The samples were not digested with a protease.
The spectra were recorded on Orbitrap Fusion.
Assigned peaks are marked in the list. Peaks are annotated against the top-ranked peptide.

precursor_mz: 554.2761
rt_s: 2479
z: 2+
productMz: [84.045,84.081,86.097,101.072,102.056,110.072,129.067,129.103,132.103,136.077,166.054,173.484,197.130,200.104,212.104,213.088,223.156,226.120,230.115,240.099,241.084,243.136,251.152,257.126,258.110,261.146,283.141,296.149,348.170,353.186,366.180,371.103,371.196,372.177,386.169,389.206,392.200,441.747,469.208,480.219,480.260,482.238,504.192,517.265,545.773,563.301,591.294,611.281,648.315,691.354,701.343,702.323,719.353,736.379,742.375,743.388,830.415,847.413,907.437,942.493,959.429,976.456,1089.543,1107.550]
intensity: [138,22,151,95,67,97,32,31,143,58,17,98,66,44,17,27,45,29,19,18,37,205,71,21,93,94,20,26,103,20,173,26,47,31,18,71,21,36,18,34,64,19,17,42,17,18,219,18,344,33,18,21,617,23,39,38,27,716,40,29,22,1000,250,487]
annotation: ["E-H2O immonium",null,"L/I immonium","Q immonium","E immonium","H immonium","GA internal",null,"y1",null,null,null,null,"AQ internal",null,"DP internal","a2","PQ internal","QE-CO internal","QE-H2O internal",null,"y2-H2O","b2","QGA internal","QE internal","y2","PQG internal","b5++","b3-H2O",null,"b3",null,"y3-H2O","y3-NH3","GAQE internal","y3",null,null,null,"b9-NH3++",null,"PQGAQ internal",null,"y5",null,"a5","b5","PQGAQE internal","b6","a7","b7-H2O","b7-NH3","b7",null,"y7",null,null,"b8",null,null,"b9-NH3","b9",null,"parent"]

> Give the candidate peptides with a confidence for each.
HLDPQGAQEL
Probability correct: 0.99
Other possibilities: none in contention

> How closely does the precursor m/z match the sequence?
That is an error of +1.8 ppm, since the calculated m/z is 554.2751.

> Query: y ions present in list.
y1, y2, y3, y5 and y7.

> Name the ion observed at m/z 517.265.
What appears at m/z 517.265 is y5, namely the last 5 residues (GAQEL), charge 1+.